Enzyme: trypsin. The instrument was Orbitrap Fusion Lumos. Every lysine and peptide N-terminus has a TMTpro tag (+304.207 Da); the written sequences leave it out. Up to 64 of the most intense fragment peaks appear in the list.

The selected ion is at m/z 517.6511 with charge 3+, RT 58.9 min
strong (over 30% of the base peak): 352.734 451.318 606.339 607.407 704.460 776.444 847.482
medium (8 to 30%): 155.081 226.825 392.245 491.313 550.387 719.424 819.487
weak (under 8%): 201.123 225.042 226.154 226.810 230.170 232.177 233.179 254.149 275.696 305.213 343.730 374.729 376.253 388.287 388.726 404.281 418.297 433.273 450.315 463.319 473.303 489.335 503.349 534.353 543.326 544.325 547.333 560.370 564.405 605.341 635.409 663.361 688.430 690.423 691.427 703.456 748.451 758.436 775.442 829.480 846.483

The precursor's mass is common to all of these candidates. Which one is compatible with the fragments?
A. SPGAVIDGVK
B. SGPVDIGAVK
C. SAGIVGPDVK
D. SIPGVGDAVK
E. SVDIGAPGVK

E
Ion types: b and y; matched: 5 for A, 4 for B, 5 for C, 4 for D and 13 for E.

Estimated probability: 99%
Explained peaks:
ion	m/z
int(PG)	155.08
int(PGV)	254.15
y(2)^2	275.70
tag ion	305.21
y(4)^2	352.73
b(1)	392.25
y(1)	451.32
a(2)	463.32
y(7)^2	473.30
b(2)	491.31
y(2)	550.39
b(3)	606.34
y(3)	607.41
a(4)	691.43
y(4)	704.46
b(4)	719.42
a(5)	748.45
b(5)-18	758.44
b(5)	776.44
a(6)	819.49
b(6)	847.48